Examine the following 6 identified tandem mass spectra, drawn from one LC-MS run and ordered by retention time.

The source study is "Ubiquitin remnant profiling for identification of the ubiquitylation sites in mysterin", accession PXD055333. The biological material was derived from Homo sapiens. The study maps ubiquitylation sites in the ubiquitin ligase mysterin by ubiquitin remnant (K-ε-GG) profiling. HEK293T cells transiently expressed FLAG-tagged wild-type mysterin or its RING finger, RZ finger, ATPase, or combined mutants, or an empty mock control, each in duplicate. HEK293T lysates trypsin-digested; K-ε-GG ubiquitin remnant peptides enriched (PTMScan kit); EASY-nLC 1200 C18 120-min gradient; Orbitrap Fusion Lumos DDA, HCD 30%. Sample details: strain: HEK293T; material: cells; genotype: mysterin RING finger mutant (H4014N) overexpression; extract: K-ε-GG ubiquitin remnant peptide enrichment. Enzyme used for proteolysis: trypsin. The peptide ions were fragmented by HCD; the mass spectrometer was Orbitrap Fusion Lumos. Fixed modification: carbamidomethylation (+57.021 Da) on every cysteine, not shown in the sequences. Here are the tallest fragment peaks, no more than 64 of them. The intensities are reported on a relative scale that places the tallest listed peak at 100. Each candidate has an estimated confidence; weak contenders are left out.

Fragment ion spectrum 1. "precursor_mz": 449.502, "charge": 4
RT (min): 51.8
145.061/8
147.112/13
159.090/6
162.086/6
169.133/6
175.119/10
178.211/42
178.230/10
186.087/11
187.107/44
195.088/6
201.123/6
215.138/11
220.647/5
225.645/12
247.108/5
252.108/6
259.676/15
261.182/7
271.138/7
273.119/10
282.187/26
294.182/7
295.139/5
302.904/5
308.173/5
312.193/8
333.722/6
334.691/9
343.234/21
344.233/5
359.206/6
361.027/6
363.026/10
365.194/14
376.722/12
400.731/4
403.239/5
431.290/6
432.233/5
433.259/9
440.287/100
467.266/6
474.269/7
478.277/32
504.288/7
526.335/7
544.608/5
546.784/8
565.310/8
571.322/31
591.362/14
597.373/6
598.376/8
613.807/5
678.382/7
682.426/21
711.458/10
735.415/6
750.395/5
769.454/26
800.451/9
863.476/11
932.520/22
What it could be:
1. LGHGLLSGQYSK[+114.0429]PPVK (prob. 99%)
Explained peaks: 145.061 [internal-SG], 147.112 [y_1], 186.087 [internal-GQ], 195.088 [internal-GH], 201.123 [internal-LS], 220.647 [y_4++], 252.108 [internal-GHG], 273.119 [internal-SGQ], 294.182 [internal-PPV], 308.173 [b_3], 343.234 [y_3], 359.206 [b_8-H2O++], 365.194 [b_4], 376.722 [y_6-NH3++], 440.287 [y_4], 478.277 [b_5], 591.362 [b_6], 682.426 [y_5], 735.415 [b_8], 769.454 [y_6], 863.476 [b_9], 932.520 [y_7]

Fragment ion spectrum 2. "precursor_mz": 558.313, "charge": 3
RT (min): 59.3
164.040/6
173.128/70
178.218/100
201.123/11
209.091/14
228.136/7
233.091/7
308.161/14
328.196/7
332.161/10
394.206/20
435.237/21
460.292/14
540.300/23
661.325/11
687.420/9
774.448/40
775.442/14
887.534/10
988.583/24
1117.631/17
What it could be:
1. TVAGGGLETISNLK[+114.0429]AK (prob. 90%)
Explained peaks: 173.128 [a_2], 201.123 [b_2], 228.136 [internal-NL], 460.292 [y_3], 687.420 [y_5], 774.448 [y_6], 887.534 [y_7], 988.583 [y_8], 1117.631 [y_9]

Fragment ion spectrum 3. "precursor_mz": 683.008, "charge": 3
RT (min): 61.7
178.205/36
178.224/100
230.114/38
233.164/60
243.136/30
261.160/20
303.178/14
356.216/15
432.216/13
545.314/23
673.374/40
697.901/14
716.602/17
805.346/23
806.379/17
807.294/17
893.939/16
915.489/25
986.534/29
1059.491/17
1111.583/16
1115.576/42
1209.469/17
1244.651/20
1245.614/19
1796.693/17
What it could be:
1. FLEEGNLEEAEIQK[+114.0429]QR (prob. 90%)
Explained peaks: 233.164 [a_2], 261.160 [b_2], 303.178 [y_2], 545.314 [y_3], 673.374 [y_4], 893.939 [y_14++], 915.489 [y_6], 986.534 [y_7], 1115.576 [y_8]

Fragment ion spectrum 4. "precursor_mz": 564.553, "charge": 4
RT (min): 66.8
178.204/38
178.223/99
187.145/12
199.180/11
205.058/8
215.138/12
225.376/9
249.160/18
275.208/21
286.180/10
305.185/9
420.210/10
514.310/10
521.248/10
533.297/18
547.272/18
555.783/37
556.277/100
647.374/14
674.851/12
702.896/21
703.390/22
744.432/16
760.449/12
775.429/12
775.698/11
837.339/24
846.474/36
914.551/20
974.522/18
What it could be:
1. LYKLELEQTYQAK[+114.0429]LDSAK (prob. 90%)
Explained peaks: 249.160 [a_2], 305.185 [y_3], 420.210 [y_4], 533.297 [y_5], 647.374 [b_5], 674.851 [y_11-H2O++], 760.449 [b_6], 775.429 [y_6], 846.474 [y_7], 974.522 [y_8]

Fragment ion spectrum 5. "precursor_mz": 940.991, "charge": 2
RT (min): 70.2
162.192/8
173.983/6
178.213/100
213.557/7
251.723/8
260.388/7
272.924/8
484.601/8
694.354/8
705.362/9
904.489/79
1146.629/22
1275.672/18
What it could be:
1. LLDYTEK[+114.0429]PLYENLR (prob. 90%)
Explained peaks: 694.354 [y_5], 904.489 [y_7], 1146.629 [y_8], 1275.672 [y_9]

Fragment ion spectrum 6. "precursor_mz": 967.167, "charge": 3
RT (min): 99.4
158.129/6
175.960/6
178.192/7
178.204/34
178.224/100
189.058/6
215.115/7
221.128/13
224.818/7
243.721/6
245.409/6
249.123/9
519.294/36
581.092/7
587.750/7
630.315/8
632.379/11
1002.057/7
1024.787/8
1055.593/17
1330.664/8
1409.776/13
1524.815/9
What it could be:
1. TFTANQIDEIK[+114.0429]DPSGLFYILPFQK (prob. 90%)
Explained peaks: 221.128 [a_2], 249.123 [b_2], 519.294 [y_4], 632.379 [y_5], 1055.593 [y_8], 1409.776 [y_12], 1524.815 [y_13]